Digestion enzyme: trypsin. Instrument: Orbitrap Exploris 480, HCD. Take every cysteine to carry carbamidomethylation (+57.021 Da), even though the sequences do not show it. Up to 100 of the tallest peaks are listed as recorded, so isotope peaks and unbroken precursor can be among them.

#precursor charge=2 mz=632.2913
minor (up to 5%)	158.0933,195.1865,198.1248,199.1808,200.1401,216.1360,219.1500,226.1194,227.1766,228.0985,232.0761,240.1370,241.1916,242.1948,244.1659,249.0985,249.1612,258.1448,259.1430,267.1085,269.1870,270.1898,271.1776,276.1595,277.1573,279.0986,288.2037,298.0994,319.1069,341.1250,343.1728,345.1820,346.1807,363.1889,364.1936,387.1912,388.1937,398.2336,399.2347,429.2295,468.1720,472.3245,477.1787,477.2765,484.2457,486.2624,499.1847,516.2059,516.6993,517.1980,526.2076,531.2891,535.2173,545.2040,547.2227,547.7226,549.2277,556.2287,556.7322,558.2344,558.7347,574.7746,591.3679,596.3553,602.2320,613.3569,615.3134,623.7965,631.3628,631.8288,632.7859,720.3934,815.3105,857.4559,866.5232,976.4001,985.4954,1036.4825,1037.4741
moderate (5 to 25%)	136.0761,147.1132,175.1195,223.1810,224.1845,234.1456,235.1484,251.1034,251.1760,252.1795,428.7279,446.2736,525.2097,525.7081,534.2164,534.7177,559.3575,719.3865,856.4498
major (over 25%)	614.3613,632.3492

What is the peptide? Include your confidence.
DYEHCSALLR
Assignment confidence: 99%
Next best: none close

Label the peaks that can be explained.
175.1195 y1, 288.2037 y2, 472.3245 y4, 559.3575 y5, 719.3865 y6, 856.4498 y7, 428.7279 y7(2+), 985.4954 y8, 279.0986 b2, 545.2040 b4, 158.0933 y1-NH3, 271.1776 y2-NH3, 484.2457 y8-H2O(2+), 251.1034 a2, 319.1069 int CSA, 136.0761 Imm-Y, 429.2295 y7(2+) isotope, 720.3934 y6 isotope, 857.4559 y7 isotope

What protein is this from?
Karst (A0A8R2M7B4), residues 2413 to 2422; it is shared, with other genes numbering 2.